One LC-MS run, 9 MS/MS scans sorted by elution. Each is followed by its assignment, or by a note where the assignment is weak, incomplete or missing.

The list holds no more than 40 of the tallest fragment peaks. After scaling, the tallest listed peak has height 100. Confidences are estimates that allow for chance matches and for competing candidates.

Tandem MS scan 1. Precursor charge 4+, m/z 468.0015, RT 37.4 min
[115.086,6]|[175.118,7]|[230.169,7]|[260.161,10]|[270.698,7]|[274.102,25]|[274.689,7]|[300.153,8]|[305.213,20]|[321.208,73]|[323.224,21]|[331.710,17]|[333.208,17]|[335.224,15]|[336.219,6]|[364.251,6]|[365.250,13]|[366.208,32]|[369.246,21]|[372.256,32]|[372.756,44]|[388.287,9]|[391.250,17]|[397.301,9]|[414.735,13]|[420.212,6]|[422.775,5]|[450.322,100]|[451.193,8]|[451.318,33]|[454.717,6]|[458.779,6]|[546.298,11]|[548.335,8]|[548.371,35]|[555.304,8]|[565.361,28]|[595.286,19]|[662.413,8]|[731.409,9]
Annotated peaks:
  451.318 y1 +K[TMTpro]
  565.361 y2 +N
  662.413 y3 +P
  331.710 y3++
  548.335 y2-NH3
  731.409 b4-H3PO4
  366.208 b4-H3PO4++
  414.735 b5-H3PO4++
  454.717 b5-H2O++
  555.304 b8-H3PO4++
  595.286 b8-H2O++
  305.213 tag ion
Likeliest peptide: [TMTpro]-RNSS[Phospho]PPPSPNK[TMTpro]
Confidence in the match: 85%
Competing matches: [TMTpro]-RNS[Phospho]SPPPSPNK[TMTpro] (prob. 10%)
The site of the modification is ambiguous.
Calculated mass: 1867.9803 Da
Precursor mass error: -1.8 ppm
Cleavages seen: 3 of 10

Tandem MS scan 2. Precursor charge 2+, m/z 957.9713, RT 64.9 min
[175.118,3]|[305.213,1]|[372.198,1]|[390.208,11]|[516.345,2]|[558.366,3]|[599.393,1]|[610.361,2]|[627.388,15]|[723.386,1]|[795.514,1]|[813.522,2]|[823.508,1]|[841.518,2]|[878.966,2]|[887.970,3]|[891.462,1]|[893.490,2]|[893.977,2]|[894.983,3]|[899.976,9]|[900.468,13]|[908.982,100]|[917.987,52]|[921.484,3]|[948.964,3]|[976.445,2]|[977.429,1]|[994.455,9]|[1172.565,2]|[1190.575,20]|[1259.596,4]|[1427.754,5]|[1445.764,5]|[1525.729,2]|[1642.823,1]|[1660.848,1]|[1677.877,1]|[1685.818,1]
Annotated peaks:
  175.118 y1 +R
  390.208 y3 +QS
  994.455 y9
  1190.575 y11 +PV
  558.366 b2 +[TMTpro]-PR
  921.484 b5 +S[Phospho]PV
  1525.729 b11
  372.198 y3-H2O
  976.445 y9-H2O
  977.429 y9-NH3
  1172.565 y11-H2O
  1259.596 y12-H3PO4
  627.388 b3-H3PO4
  823.508 b5-H3PO4
  1427.754 b11-H3PO4
  893.490 a5
  908.982 parent-H3PO4++
  948.964 parent-H2O++
  305.213 tag ion
Likeliest peptide: [TMTpro]-PRS[Phospho]PVPSAFSDQSR
Confidence in the match: 90%
Calculated mass: 1913.9321 Da
Precursor mass error: -2.1 ppm
Cleavages seen: 5 of 13
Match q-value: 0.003

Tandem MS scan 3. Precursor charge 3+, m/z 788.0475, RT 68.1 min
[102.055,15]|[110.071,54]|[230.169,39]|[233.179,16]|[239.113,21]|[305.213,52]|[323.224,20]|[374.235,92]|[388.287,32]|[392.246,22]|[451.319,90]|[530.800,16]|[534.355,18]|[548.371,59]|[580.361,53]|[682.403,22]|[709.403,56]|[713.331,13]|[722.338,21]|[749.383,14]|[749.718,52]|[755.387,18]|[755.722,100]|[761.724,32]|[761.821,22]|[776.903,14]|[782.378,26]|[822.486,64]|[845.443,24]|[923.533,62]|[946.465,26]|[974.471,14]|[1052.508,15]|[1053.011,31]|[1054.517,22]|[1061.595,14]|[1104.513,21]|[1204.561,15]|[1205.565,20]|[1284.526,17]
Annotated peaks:
  451.319 y1 +K[TMTpro]
  580.361 y2 +E
  709.403 y3 +E
  822.486 y4 +L
  923.533 y5 +T
  530.800 y6++ +H
  974.471 b7-H3PO4
  1204.561 b9-H3PO4
  1284.526 b9-H2O
  761.821 b11-H2O++
  755.387 parent-H3PO4+++
  782.378 parent-NH3+++
  102.055 immonium E
  110.071 immonium H
  305.213 tag ion
  1205.565 b9-H3PO4 isotope
Likeliest peptide: [TMTpro]-S[Phospho]PSESAEETHTLEEK[TMTpro]
Confidence in the match: 45%
Competing matches: [TMTpro]-SPS[Phospho]ESAEETHTLEEK[TMTpro] (prob. 30%); [TMTpro]-SPSES[Phospho]AEETHTLEEK[TMTpro] (prob. 20%)
The site of the modification is ambiguous.

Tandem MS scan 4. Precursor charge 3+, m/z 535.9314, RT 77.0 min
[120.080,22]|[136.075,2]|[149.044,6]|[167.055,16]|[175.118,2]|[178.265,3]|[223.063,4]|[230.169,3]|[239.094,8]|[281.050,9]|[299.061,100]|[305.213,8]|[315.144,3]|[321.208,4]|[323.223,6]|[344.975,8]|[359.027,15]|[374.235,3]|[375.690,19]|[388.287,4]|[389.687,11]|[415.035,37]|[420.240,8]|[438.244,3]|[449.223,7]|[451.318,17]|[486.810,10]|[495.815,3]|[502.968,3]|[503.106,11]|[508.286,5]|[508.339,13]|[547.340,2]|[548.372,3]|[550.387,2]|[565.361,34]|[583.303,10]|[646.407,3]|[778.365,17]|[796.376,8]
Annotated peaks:
  451.318 y1 +K[TMTpro]
  508.339 y2 +G
  565.361 y3 +G
  420.240 b1 +[TMTpro]-D
  583.303 b2 +Y
  796.376 b5-H3PO4
  120.080 immonium F
  136.075 immonium Y
  305.213 tag ion
Likeliest peptide: [TMTpro]-DYSS[Phospho]GFGGK[TMTpro]
Confidence in the match: 60%
Competing matches: [TMTpro]-DYS[Phospho]SGFGGK[TMTpro] (prob. 40%)
The site of the modification is ambiguous.

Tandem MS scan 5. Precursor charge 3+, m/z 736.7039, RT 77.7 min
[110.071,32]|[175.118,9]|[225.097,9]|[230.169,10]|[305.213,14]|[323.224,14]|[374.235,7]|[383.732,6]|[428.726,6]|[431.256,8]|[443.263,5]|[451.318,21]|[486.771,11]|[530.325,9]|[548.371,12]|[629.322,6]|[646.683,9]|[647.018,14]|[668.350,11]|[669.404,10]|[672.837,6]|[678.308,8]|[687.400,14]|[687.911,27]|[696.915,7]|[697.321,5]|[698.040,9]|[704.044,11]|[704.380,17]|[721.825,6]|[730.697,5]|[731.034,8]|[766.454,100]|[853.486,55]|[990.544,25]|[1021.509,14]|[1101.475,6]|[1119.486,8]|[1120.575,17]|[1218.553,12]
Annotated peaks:
  175.118 y1 +R
  669.404 y6
  766.454 y7 +P
  383.732 y7++
  853.486 y8 +S
  990.544 y9 +H
  1119.486 b8
  1218.553 b9 +V
  678.308 b10++ +H
  721.825 b11++ +S
  486.771 y9-H2O++
  431.256 b2-H3PO4
  530.325 b3-H3PO4
  697.321 b4-H2O
  1021.509 b8-H3PO4
  1101.475 b8-H2O
  1120.575 b9-H3PO4
  629.322 b10-H3PO4++
  672.837 b11-H3PO4++
  704.044 parent-H3PO4+++
  730.697 parent-H2O+++
  225.097 internal HS
  110.071 immonium H
  305.213 tag ion
  704.380 parent-H3PO4+++ isotope
  731.034 parent-H2O+++ isotope
Likeliest peptide: [TMTpro]-GS[Phospho]VSSTSEVHSPPNIGLR
Confidence in the match: 90%
Calculated mass: 2207.0908 Da
Precursor mass error: -0.4 ppm
Cleavages seen: 6 of 17

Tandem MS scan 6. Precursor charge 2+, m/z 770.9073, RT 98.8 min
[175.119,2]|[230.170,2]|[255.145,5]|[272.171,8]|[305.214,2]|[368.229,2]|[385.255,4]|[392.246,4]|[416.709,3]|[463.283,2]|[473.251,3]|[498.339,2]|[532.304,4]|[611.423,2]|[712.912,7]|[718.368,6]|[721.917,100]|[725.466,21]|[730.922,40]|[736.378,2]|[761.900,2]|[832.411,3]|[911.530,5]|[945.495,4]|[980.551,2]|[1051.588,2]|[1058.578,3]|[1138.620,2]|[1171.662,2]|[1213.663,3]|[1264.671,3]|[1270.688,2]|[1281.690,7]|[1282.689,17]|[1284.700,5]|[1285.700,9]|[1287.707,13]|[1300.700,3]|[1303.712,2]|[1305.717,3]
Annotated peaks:
  175.119 y1 +R
  272.171 y2 +P
  385.255 y3 +L
  498.339 y4 +I
  611.423 y5 +L
  725.466 y6 +N
  911.530 y8 +AD
  392.246 b1 +[TMTpro]-S
  463.283 b2 +A
  255.145 y2-NH3
  368.229 y3-NH3
  980.551 y9-H3PO4
  1051.588 y10-H3PO4
  532.304 b3-H3PO4
  718.368 b5-H3PO4
  832.411 b6-H3PO4
  945.495 b7-H3PO4
  1058.578 b8-H3PO4
  1171.662 b9-H3PO4
  721.917 parent-H3PO4++
  761.900 parent-H2O++
  305.214 tag ion
Likeliest peptide: [TMTpro]-SAS[Phospho]ADNLILPR
Confidence in the match: 99%
Calculated mass: 1539.7983 Da
Precursor mass error: +1.2 ppm
Cleavages seen: 9 of 10
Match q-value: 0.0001

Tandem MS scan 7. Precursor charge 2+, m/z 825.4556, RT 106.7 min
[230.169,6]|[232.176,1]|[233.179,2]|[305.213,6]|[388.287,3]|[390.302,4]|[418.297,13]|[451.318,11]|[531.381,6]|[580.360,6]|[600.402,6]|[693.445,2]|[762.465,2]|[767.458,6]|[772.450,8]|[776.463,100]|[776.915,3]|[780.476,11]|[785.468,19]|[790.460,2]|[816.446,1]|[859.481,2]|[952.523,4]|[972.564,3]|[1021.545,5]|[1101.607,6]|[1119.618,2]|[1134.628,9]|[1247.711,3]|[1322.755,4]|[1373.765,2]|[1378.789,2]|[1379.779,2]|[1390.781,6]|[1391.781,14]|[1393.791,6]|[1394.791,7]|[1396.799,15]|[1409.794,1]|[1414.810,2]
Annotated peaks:
  451.318 y1 +K[TMTpro]
  580.360 y2 +E
  693.445 y3 +I
  780.476 y4 +S
  952.523 y6 +GD
  418.297 b1 +[TMTpro]-L
  531.381 b2 +L
  762.465 y4-H2O
  1021.545 y7-H3PO4
  1134.628 y8-H3PO4
  600.402 b3-H3PO4
  772.450 b5-H3PO4
  859.481 b6-H3PO4
  972.564 b7-H3PO4
  1101.607 b8-H3PO4
  390.302 a1
  776.463 parent-H3PO4++
  816.446 parent-H2O++
  305.213 tag ion
Likeliest peptide: [TMTpro]-LLS[Phospho]GDSIEK[TMTpro]
Confidence in the match: 99%
Calculated mass: 1648.8934 Da
Precursor mass error: +2.0 ppm
Cleavages seen: 7 of 8
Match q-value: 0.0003

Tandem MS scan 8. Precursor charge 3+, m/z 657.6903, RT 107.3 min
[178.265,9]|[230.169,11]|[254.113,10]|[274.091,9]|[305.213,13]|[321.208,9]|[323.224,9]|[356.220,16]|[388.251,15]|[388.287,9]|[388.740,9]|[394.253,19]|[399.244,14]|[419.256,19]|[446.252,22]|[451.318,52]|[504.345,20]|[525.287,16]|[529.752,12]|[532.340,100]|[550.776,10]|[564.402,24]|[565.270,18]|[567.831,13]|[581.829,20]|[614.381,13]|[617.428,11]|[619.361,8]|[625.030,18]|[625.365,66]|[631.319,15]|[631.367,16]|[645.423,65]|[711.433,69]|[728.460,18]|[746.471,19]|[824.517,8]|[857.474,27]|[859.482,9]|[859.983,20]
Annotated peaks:
  451.318 y1 +K[TMTpro]
  614.381 y2 +Y
  711.433 y3 +P
  356.220 y3++
  824.517 y4 +L
  388.740 b4-H3PO4++
  446.252 b5-H3PO4++
  529.752 b6-H2O++
  525.287 b7-H3PO4++
  565.270 b7-H2O++
  581.829 b8-H3PO4++
  625.030 parent-H3PO4+++
  305.213 tag ion
Likeliest peptide: [TMTpro]-VRFS[Phospho]DSALPYK[TMTpro]
Confidence in the match: 95%
Calculated mass: 1970.0524 Da
Precursor mass error: -1.7 ppm
Cleavages seen: 4 of 10
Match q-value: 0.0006

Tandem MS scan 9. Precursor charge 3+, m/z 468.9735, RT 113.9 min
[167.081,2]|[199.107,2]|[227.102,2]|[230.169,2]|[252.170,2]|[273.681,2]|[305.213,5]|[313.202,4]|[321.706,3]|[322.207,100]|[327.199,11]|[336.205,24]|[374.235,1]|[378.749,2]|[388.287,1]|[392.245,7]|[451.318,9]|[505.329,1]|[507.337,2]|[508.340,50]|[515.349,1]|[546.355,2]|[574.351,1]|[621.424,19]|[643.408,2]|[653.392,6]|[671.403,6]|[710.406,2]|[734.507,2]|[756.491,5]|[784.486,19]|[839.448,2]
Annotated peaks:
  451.318 y1 +K[TMTpro]
  508.340 y2 +G
  621.424 y3 +I
  734.507 y4 +I
  507.337 y7++ +LS[Dehydrated]P
  392.245 b1 +[TMTpro]-S
  505.329 b2 +L
  574.351 b3 +S[Dehydrated]
  671.403 b4 +P
  784.486 b5 +I
  653.392 b4-H2O
  546.355 a3
  643.408 a4
  756.491 a5
  167.081 internal S[Dehydrated]P
  305.213 tag ion
Likeliest peptide: [TMTpro]-SLS[Dehydrated]PIIGK[TMTpro]
Confidence in the match: 90%
Calculated mass: 1403.8997 Da
Precursor mass error: -0.8 ppm
Cleavages seen: 7 of 7
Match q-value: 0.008

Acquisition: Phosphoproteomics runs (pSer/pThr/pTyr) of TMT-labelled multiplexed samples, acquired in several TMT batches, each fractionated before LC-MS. Sample details: fraction: 1. Digestion of the proteins employed trypsin. Fragmentation type: HCD.